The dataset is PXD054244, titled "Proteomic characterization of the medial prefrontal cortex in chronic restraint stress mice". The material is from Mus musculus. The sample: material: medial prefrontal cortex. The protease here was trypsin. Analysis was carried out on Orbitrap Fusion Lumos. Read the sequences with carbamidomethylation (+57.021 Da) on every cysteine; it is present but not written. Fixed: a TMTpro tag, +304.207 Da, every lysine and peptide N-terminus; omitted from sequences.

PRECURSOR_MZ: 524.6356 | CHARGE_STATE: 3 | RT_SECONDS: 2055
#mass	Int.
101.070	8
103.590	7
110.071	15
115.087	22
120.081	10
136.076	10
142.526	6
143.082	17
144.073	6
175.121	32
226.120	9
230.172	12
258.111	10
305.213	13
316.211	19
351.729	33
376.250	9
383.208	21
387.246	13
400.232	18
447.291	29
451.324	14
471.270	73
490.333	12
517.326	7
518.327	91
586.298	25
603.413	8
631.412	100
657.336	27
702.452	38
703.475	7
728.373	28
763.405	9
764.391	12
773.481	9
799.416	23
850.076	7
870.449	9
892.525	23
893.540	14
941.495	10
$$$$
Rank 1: AAALAAAAADAPQR (prob. 99%)
Calculated mass: 1570.8752 Da; Mass error: +6.2 ppm; Protein: NEDD4 family-interacting protein 2 (Ndfip2, Q91ZP6); Protein positions: 169-182; Observed mass: 1570.885 Da; Stretches of unproven order: P12-Q13
Fragment annotation:
imm Q 101.070
int AA-CO 115.087
int AA 143.082
y1 175.121
int PQ 226.120
int AAD 258.111
b1 376.250
y3-NH3 383.208
y3 400.232
b2 447.291
y4 471.270
a3 490.333
b3 518.327
y5 586.298
b4 631.412
y6 657.336
b5 702.452
y7 728.373
b6 773.481
y8 799.416
y9 870.449
y10 941.495